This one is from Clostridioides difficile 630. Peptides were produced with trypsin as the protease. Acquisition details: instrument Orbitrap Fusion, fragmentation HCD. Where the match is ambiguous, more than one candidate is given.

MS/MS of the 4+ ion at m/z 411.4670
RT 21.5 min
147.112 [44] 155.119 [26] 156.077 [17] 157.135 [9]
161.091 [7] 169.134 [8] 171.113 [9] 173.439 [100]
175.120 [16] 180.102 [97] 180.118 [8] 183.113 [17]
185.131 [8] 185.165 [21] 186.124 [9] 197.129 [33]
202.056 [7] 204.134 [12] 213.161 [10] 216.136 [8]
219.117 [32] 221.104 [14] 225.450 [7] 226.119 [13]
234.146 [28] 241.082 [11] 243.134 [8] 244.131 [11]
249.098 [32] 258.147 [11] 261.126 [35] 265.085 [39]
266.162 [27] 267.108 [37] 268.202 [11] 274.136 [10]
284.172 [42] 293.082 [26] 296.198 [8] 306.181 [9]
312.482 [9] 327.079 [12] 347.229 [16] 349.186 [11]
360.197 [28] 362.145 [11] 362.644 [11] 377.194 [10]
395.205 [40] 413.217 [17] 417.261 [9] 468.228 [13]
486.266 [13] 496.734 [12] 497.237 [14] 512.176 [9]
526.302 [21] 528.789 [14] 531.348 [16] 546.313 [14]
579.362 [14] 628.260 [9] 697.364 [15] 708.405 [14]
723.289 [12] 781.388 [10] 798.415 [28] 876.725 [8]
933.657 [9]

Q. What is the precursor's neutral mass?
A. By the relation M = (m/z − 1.00728) × 4, M is 1641.839 Da.

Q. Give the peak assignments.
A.
* 147.112 = y1 +K
* 284.172 = y2 +H
* 413.217 = y3 +E
* 526.302 = y4 +I
* 697.364 = y6 +GN
* 349.186 = y6²⁺
* 798.415 = y7 +T
* 261.126 = b2 +LM(+15.99)
* 360.197 = b3 +V
* 266.162 = y2-H2O
* 395.205 = y3-H2O
* 781.388 = y7-NH3
* 197.129 = b2-CH4SO
* 296.198 = b3-CH4SO

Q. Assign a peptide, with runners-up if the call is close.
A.
1) LM(+15.99)VLDKETGNIEHK (99%)

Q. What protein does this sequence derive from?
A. S-adenosylmethionine:tRNA ribosyltransferase-isomerase (queA, Q183N9), residues 28 to 41.

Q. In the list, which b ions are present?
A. b2 and b3.

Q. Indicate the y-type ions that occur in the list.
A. y1, y2, y3, y4, y6 and y7.